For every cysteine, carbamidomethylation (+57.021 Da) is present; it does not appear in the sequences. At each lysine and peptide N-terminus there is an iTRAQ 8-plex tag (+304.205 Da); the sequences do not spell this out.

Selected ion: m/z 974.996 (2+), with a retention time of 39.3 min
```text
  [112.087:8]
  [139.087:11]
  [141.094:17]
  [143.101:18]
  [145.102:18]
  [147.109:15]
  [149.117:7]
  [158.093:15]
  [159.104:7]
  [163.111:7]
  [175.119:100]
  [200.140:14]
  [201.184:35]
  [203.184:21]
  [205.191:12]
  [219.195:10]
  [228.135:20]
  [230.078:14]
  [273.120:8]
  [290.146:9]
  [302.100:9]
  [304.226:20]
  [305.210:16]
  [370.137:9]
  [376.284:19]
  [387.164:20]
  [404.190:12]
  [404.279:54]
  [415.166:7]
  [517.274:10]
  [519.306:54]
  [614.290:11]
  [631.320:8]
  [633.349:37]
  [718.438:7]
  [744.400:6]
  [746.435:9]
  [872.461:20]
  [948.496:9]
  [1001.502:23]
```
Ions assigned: 175.119 [y1 +R] | 290.146 [y2 +D] | 404.190 [y3 +N] | 517.274 [y4 +I] | 631.320 [y5 +N] | 744.400 [y6 +L] | 872.461 [y8 +GA] | 1001.502 [y9 +E] | 404.279 [b1 +V] | 519.306 [b2 +D] | 633.349 [b3 +N] | 746.435 [b4 +L] | 948.496 [b6 +SD] | 158.093 [y1-NH3] | 273.120 [y2-NH3] | 387.164 [y3-NH3] | 614.290 [y5-NH3] | 376.284 [a1] | 718.438 [a4] | 200.140 [int NL-CO] | 228.135 [int NL] | 230.078 [int DN] | 302.100 [int DEG] | 112.087 [imm(R-NH3)] | 305.210 [tag ion]
Matches:
* VDNLSDEGALNINDR | very strong
Elemental formula: C73[13C]7H133N24[15N]O31; Calculated mass: 1947.9805 Da; Backbone bonds with an ion: 12 of 14; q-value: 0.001; Protein: SEC24 homolog A, COPII coat complex component (Sec24a, D3ZZA8); Protein positions: 945-959; Precursor neutral mass: 1947.977 Da; Residues whose order the peaks leave open: S5-D6, G8-A9

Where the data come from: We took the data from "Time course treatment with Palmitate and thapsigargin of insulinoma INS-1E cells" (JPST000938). The sample was prepared from Rattus rattus. Sample conditions: material: INS-1E insulinoma cells; strain: INS-1E. The protease used was trypsin. For these measurements the instrument was LTQ Orbitrap Velos and fragmentation was done by HCD.